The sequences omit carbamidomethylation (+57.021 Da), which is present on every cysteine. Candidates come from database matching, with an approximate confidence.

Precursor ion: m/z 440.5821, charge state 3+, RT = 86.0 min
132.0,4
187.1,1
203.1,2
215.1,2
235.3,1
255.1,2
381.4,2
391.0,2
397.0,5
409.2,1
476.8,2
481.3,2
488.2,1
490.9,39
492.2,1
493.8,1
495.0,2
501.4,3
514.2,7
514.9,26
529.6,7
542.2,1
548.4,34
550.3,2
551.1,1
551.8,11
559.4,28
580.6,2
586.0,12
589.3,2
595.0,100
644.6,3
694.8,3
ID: DFGRIKGLTEAL
Confidence in the match: strong
Intensity explained: 49% | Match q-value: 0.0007 | Measured neutral mass: 1318.724 Da
Annotated peaks: {"132.0": "y1", "529.6": "y10++", "559.4": "b10++", "586.0": "b11-H2O++", "589.3": "b5", "595.0": "b11++"}

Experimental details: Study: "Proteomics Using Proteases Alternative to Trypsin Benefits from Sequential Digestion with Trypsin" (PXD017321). Taxonomy: Schizosaccharomyces pombe OY26. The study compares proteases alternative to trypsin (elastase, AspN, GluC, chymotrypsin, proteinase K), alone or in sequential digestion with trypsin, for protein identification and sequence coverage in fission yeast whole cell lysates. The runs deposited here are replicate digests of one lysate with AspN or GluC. Recorded for this sample: strain: oy26; material: whole cell lysate; extract: in-gel digest with AspN. The enzyme used for digestion was Asp-N. The peptide ions were fragmented by CID; the mass spectrometer was LTQ Orbitrap Elite. Fragment masses are of low resolution, good to about 0.5 m/z.